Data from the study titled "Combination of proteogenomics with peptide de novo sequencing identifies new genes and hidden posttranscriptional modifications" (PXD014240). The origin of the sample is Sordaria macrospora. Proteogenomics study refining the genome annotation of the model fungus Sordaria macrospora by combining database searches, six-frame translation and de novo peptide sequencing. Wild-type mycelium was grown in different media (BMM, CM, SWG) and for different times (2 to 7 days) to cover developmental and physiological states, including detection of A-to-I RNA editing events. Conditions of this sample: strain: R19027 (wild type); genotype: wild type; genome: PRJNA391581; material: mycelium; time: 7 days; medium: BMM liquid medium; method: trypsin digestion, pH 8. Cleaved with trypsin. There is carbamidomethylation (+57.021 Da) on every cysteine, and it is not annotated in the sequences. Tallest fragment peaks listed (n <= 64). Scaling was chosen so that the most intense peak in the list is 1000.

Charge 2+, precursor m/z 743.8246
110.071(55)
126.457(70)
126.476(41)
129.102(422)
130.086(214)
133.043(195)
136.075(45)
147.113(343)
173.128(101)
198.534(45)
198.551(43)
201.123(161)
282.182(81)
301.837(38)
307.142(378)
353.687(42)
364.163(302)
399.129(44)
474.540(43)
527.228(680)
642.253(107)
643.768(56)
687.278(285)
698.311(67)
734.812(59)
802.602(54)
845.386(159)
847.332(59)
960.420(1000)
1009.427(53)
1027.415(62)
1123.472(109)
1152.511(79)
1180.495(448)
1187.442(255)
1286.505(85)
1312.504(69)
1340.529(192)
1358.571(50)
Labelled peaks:
y1 +K	147.113
y2 +C	307.142
y3 +G	364.163
y4 +Y	527.228
y5 +D	642.253
y8 +NRD	1027.415
y9 +C	1187.442
y10 +V	1286.505
y10(2+)	643.768
y11(2+) +S	687.278
b2 +LS	201.123
b7	845.386
b8 +D	960.420
b9 +Y	1123.472
b10 +G	1180.495
b11 +C	1340.529
y1-H2O	129.102
y1-NH3	130.086
y8-H2O	1009.427
b3-H2O	282.182
a2	173.128
a10	1152.511
parent-H2O(2+)	734.812
C(cam) immonium	133.043
Y immonium	136.075
Top candidate: LSVCNRDDYGCK (99%)
Modifications: only the fixed ones | Protein's organism: Sordaria macrospora | Order not shown by the fragments: N5-D7